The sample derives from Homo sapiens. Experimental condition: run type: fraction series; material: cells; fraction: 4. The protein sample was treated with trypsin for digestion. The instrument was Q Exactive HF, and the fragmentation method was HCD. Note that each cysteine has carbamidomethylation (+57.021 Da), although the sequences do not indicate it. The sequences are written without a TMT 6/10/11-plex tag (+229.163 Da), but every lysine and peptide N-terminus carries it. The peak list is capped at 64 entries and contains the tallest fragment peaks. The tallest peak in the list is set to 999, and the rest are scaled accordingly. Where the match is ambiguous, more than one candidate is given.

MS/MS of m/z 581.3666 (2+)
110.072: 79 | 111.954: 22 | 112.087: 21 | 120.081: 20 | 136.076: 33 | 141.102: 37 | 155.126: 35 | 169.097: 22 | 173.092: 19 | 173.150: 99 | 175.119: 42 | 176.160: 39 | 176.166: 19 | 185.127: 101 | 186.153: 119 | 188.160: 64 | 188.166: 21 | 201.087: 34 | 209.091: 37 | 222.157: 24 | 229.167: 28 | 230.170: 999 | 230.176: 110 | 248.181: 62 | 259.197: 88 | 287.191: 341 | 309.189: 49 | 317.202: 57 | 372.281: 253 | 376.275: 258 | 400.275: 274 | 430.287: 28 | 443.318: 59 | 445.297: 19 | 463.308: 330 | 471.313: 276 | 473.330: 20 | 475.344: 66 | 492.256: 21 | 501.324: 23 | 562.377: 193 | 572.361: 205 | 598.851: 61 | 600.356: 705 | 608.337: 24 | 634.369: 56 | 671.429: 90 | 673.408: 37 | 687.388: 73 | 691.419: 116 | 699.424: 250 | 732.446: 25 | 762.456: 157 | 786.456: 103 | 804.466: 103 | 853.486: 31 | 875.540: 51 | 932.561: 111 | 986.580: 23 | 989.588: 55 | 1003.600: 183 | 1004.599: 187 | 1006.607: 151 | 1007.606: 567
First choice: GLAEVSK, confident, 99%
PTMs: only the fixed ones
Formula: C46[13C]8H94N10[15N]2O15
Calculated mass: 1160.7171 Da
Error: +1.4 ppm
Cleavages seen: 6 of 6
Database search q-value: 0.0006
Protein: Retinoid-inducible serine carboxypeptidase (SCPEP1, Q9HB40)
Protein positions: 226-232
Organism: Homo sapiens
Neutral mass: 1160.719 Da
Labelled peaks:
230.170	cleaved tag
600.356	b4
287.191	b1
463.308	y2
471.313	b3
400.275	b2
376.275	y1
372.281	a2
699.424	b5
572.361	p-H2O^2
562.377	y3
762.456	y5
691.419	y4
786.456	b6
185.127	internal LA
671.429	a5
259.197	a1
443.318	a3
875.540	y6
673.408	y4-H2O
201.087	internal AE
173.092	internal AE-CO
445.297	y2-H2O